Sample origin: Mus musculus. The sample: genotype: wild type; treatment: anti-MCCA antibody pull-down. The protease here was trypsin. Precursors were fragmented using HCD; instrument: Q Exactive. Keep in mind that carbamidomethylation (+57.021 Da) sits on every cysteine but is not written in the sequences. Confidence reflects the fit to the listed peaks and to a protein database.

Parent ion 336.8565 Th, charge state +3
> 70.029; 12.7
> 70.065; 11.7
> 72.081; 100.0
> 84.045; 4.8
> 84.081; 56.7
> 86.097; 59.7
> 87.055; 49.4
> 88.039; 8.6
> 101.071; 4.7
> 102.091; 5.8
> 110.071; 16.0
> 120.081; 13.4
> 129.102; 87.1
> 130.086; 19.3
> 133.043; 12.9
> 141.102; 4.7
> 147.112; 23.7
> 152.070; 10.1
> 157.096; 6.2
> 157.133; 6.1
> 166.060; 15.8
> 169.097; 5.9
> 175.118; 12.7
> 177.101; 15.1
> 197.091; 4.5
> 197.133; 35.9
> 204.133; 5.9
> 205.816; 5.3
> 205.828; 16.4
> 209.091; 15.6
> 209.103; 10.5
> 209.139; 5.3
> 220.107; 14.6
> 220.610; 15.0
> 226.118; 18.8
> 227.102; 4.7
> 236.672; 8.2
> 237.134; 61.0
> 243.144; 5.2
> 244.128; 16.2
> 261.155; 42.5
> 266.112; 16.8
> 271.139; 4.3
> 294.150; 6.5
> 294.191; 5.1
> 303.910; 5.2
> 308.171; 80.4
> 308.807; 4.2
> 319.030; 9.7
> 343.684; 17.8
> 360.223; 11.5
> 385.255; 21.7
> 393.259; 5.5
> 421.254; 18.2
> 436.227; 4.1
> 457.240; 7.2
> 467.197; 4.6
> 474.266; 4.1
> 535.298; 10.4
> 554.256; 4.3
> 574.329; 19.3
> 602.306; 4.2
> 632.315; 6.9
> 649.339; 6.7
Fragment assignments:
* 147.112 = y1+ +K
* 261.155 = y2+ +N
* 360.223 = y3+ +V
* 474.266 = y4+ +N
* 237.134 = b2+ +VH
* 308.171 = b3+ +A
* 421.254 = b4+ +L
* 535.298 = b5+ +N
* 649.339 = b6+ +N
* 129.102 = y1-H2O+
* 130.086 = y1-NH3+
* 243.144 = y2-H2O+
* 244.128 = y2-NH3+
* 457.240 = y4-NH3+
* 632.315 = b6-NH3+
* 209.139 = a2+
* 393.259 = a4+
* 209.103 = int. HA
* 436.227 = int. HALN
* 72.081 = imm. V
* 84.081 = imm. K-NH3
* 86.097 = imm. L/I
* 87.055 = imm. N
* 110.071 = imm. H
Likeliest peptide: VHALNNVNK
Est. probability: 0.99
Also possible: -
Formula: C43H73N15O13
Explained intensity: 63%
Bond coverage: 7 of 8
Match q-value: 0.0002
Protein's organism: Mus musculus
Precursor neutral mass: 1007.548 Da
Residues the ladder does not order: V1-H2